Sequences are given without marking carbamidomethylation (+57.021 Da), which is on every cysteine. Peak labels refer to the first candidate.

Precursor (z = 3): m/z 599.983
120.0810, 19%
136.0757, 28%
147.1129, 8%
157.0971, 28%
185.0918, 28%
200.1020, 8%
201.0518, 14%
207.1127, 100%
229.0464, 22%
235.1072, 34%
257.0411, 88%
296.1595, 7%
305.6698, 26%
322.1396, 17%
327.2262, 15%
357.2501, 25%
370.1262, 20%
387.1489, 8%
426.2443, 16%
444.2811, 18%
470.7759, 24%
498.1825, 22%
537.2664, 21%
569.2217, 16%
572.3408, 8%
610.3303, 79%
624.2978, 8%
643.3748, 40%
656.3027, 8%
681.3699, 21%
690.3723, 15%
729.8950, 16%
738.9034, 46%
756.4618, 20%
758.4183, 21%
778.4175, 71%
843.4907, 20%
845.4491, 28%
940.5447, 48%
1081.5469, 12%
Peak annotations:
m/z 147.1129: y1 +K
m/z 357.2501: y3 +PL
m/z 444.2811: y4 +S
m/z 572.3408: y5 +Q
m/z 643.3748: y6 +A
m/z 756.4618: y7 +L
m/z 843.4907: y8 +S
m/z 940.5447: y9 +P
m/z 470.7759: y9++
m/z 690.3723: y14++
m/z 738.9034: y15++ +P
m/z 235.1072: b2 +SF
m/z 322.1396: b3 +S
m/z 681.3699: y14-H2O++
m/z 729.8950: y15-H2O++
m/z 656.3027: b7-H2O
m/z 207.1127: a2
m/z 157.0971: internal SP-CO
m/z 185.0918: internal SP
m/z 200.1020: internal AQ
m/z 296.1595: internal PPT
m/z 537.2664: internal PPTGPS
m/z 120.0810: Imm-F
Best candidate: SFSPPTGPSPSLAQSPLK (very high)
Theoretical neutral mass: 1796.9309 Da | Explained intensity: 54% | From protein: Nuclear receptor subfamily 4immunitygroup A member 1 (NR4A1, P22736) | Protein positions: 191-208 | Species: Homo sapiens

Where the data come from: Derived from Homo sapiens. The peptide ions were fragmented by HCD.